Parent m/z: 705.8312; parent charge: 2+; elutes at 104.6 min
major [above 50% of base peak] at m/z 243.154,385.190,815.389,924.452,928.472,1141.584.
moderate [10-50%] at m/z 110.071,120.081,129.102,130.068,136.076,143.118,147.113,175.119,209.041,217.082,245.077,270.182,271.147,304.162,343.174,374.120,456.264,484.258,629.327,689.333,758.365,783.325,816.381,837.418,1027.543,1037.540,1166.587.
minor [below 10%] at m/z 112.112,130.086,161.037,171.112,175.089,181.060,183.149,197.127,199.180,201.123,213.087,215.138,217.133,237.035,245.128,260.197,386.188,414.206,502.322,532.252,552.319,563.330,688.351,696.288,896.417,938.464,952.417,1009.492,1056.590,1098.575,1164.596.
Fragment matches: {"y1-18": 129.102, "y1-17": 130.086, "y1": 147.113, "a2": 217.082, "b2": 245.077, "y2": 260.197, "b3": 374.120, "y4": 502.322, "y7": 837.418, "y8": 924.452, "y9": 1037.540, "y10": 1166.587}
Possible peptides: {"DEELSC(mmts)SVLELK": 0.99}
Formula: C58H99N13O23S2
Calculated mass: 1409.6418 Da
Precursor mass error: +4.3 ppm
Share of listed intensity explained: 21%
Backbone bonds with an ion: 7 of 11
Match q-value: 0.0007
Stretches of unproven order: D1-E2, C6-V8, L9-E10

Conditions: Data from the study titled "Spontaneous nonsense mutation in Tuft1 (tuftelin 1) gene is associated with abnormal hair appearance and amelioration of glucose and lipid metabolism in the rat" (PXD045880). The sample was taken from Rattus norvegicus. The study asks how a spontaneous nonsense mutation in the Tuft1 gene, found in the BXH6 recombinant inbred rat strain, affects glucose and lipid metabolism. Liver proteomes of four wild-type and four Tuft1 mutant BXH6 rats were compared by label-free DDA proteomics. The sample: strain: BXH6 recombinant inbred; material: liver; genotype: Tuft1 nonsense mutant. Proteins were proteolysed with trypsin. Spectra were recorded on Orbitrap Exploris 480 using HCD fragmentation.